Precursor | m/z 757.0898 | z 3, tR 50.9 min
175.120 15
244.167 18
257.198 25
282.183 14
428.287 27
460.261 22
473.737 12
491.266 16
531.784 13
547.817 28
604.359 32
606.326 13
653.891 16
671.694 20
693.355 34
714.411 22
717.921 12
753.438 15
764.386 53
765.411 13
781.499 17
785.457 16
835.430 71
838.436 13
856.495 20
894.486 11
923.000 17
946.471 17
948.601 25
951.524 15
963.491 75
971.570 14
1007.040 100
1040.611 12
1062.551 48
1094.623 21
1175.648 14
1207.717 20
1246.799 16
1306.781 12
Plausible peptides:
1) KKPAGPSVSELIVQAASSSKER: very strong, 99%
PTMs: none
Calculated mass: 2268.2438 Da
Precursor error: +1.7 ppm
Share of listed intensity explained: 73%
Backbone bonds with an ion: 12 of 21
Protein: Histone H1.1 (H1-1, Q02539)
Residues: 36-57
Species: Homo sapiens
Fragment ions: 1007.040 = y20^2+; 963.491 = y9; 835.430 = y8; 764.386 = y7; 1062.551 = y10; 693.355 = y6; 604.359 = b12^2+; 547.817 = b11^2+; 257.198 = b2; 1094.623 = b11; 1207.717 = b12; 671.694 = y20^3+; 946.471 = y9-17; 923.000 = y18^2+; 653.891 = b13^2+; 491.266 = b10^2+; 175.120 = y1; 753.438 = b15^2+; 1175.648 = y11; 531.784 = y10^2+; 606.326 = y5; 473.737 = y9-17^2+; 717.921 = b14^2+; 1306.781 = b13; 894.486 = y17^2+

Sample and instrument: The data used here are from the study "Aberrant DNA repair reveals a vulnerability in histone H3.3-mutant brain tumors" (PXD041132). The sample was prepared from Homo sapiens. The sample was digested using trypsin. Fragmentation by HCD; spectra measured on Q Exactive HF.